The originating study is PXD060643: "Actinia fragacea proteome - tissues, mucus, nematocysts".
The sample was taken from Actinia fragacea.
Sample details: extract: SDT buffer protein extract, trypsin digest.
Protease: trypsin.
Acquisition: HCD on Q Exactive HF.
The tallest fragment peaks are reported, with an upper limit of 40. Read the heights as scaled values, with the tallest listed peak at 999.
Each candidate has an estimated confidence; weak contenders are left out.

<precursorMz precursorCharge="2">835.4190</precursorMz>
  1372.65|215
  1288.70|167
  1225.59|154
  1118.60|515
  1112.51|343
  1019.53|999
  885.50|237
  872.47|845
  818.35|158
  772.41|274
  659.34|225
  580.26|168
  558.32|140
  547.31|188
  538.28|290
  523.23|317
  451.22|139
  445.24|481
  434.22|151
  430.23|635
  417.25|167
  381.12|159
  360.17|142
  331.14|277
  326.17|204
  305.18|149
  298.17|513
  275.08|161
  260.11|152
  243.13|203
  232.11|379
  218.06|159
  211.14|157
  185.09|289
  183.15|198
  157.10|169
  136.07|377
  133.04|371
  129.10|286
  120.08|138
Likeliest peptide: SPIFIGSSEDVKDYL (probable)
Chemical formula: C76H116N16O26
Intensity explained: 29%
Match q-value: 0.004
From protein: Fructose-1,6-bisphosphatase isozyme 2 (LOC116299279, A0A6P8I5E0)
Precursor neutral mass: 1668.823 Da
Cleavage: one end was not made by the enzyme
Order not shown by the fragments: S1-P2, G6-V11, K12-L15
Fragment annotation: y4 at 538.28; y10 at 1112.51; y11 at 1225.59; y12 at 1372.65; b2 at 185.09; b3 at 298.17; b4 at 445.24; b5 at 558.32; a2 at 157.10; a4 at 417.25; immonium F at 120.08; immonium Y at 136.07